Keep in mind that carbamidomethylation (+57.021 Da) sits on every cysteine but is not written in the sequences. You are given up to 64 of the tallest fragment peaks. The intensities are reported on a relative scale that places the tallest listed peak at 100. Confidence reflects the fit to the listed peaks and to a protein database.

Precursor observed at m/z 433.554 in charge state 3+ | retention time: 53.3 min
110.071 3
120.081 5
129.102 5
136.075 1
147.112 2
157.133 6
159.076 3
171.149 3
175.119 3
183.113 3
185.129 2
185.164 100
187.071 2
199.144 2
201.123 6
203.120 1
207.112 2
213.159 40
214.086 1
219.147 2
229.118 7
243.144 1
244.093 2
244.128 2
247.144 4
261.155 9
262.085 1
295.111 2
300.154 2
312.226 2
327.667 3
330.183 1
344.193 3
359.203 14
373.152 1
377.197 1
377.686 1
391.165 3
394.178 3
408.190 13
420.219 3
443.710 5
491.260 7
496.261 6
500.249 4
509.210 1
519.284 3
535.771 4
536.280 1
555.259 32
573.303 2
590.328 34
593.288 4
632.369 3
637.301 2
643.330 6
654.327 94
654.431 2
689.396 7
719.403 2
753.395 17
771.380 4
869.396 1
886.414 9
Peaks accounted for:
| m/z | ion |
|---|---|
| 175.12 | y_1 +R |
| 359.20 | y_3 +PS |
| 496.26 | y_4 +H |
| 643.33 | y_5 +F |
| 886.41 | y_7 +DQ |
| 443.71 | y_7++ |
| 500.25 | y_8++ +I |
| 535.77 | y_9++ +A |
| 593.29 | y_10++ +D |
| 229.12 | b_2 +LD |
| 300.15 | b_3 +A |
| 377.69 | y_6-NH3++ |
| 869.40 | y_7-NH3 |
| 201.12 | a_2 |
| 110.07 | immonium H |
| 120.08 | immonium F |
Suggested sequence: LDAIDQFHPSR
Confidence: 99%
Mods: none
Chemical formula: C57H87N17O18
Monoisotopic mass: 1297.6415 Da
Intensity explained: 16%
Source protein: Signal recognition particle protein (ffh, A0A139KM24)
Location: 278-288
Taxon: Bacteroides intestinalis
Neutral mass: 1297.640 Da
Probably mixed in: LVVFM(ox)NK (2+), giving y_1 147.11, b_2 213.16, y_2 261.16, b_3 312.23, y_3 408.19, y_4 555.26, y_5 654.33, y_6 753.40

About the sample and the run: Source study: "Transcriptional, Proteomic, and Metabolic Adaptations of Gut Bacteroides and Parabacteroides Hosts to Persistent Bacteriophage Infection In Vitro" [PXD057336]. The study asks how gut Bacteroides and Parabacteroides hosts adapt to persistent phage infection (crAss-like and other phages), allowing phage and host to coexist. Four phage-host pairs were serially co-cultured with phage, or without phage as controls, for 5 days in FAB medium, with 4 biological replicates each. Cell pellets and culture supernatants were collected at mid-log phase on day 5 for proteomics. The protease used was trypsin. Acquisition: HCD on Orbitrap Exploris 480.